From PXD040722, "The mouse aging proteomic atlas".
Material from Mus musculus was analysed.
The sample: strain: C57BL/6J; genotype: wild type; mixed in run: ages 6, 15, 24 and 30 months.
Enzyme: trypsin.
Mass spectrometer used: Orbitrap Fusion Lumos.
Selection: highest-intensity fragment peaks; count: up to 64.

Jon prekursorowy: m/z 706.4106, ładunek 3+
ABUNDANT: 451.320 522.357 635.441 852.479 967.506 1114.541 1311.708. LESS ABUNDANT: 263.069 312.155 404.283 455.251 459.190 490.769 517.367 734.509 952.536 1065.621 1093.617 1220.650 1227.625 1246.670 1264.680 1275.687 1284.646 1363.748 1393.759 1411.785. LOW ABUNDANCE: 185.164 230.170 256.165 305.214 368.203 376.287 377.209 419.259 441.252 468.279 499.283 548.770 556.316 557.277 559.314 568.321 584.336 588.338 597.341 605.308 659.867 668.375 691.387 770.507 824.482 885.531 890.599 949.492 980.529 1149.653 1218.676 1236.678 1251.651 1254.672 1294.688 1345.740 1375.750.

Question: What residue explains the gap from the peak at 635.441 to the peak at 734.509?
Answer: Gap of 99.068 observed, consistent with residue mass 99.068 for valine (V).

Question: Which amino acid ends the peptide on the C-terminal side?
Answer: The residue is lysine (K).

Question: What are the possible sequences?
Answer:
#1 (+304.21)-YTSPVDM(+15.99)LGVVLAK(+304.21) (confidence 99%)

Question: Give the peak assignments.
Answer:
* 256.165 = internal GVV
* 263.069 = internal DM(+15.99)
* 305.214 = intact tag
* 312.155 = internal PVD
* 451.320 = y1
* 459.190 = internal PVDM(+15.99)
* 468.279 = b1
* 522.357 = y2
* 635.441 = y3
* 734.509 = y4
* 824.482 = a5
* 852.479 = b5
* 890.599 = y6
* 949.492 = b6-H2O
* 967.506 = b6
* 1114.541 = b7
* 1220.650 = b9-CH4SO
* 1227.625 = b8
* 1284.646 = b9

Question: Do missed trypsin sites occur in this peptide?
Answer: Missed sites: 0.

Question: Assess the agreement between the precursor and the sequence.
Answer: The calculated m/z equals 706.4106; accordingly, the error equals 0.0 ppm.